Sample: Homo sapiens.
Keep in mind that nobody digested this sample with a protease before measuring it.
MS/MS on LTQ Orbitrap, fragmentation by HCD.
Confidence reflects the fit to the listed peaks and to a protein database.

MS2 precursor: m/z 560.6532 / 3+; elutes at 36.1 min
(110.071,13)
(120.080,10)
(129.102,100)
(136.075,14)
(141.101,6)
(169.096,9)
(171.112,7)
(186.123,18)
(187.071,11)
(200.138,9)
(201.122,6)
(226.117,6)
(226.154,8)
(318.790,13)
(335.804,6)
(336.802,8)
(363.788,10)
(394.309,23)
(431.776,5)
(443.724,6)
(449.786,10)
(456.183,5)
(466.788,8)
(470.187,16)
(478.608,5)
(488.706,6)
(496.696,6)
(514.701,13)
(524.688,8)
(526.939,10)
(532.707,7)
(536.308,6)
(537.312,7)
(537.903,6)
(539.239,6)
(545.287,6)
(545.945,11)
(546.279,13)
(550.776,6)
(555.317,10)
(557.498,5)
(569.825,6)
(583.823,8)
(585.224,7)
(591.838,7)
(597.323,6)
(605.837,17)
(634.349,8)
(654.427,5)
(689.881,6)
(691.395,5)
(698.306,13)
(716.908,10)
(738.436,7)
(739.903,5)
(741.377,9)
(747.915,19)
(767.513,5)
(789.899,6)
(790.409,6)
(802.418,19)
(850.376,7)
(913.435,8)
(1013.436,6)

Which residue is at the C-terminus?
Glycine, G.

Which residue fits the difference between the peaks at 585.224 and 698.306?
The spacing comes out at 113.082. That corresponds to leucine or isoleucine (L/I), residue mass 113.084.

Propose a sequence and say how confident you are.
GKNIKIISKIENHEG [high]

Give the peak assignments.
456.183  y_4
585.224  y_5
698.306  y_6
913.435  y_8
634.349  y_11++
747.915  y_13++
186.123  b_2
654.427  b_6
767.513  b_7
738.436  b_13++
187.071  y_2-H2O
169.096  b_2-NH3
110.071  immonium H

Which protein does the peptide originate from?
Pyruvate kinase PKM (PKM, P14618), residues 262 to 276.

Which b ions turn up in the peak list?
b2, b6, b7 and b13.

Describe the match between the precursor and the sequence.
The calculated m/z is 560.6528, so the error is +0.7 ppm.

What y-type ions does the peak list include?
y4, y5, y6, y8, y11 and y13.